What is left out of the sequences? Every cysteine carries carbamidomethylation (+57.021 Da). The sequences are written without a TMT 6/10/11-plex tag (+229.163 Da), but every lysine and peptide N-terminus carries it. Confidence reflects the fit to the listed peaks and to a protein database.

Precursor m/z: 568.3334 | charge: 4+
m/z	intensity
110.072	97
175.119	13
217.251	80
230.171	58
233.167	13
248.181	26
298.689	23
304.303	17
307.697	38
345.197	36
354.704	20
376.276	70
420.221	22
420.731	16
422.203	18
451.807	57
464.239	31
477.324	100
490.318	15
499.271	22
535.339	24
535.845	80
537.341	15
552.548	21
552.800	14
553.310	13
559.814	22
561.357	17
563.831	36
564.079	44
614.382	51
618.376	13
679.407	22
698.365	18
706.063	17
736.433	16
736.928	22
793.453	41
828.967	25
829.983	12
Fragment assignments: 376.276: y1; 477.324: y2; 614.382: y3; 307.697: y3(2+); 451.807: b4(2+); 679.407: b8(2+); 736.433: b9(2+); 793.453: b10(2+); 828.967: b11(2+); 298.689: y3-H2O(2+); 563.831: p-H2O(4+); 564.079: p-NH3(4+); 110.072: Imm-H; 230.171: cleaved tag
Proposed sequence: TTIKPQTENNAHTK - 0.99
Modified residues: only the fixed ones
Chemical formula: C90[13C]12H171N24[15N]3O30
Precursor mass error: +2.0 ppm
Explained intensity: 53%
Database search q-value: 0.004
Protein: BTB/POZ domain-containing protein 8 (Btbd8, D4A0X3)
Residues the ladder does not order: T1-K4, P5-E8

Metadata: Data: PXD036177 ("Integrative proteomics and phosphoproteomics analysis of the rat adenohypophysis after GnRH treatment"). The sample derives from Rattus norvegicus. Conditions of this sample: material: adenohypophysis; multiplexed conditions: negative control and GnRH (gonadorelin) treated. The digestion used trypsin. Instrument used: Q Exactive HF. Fragmentation used: HCD.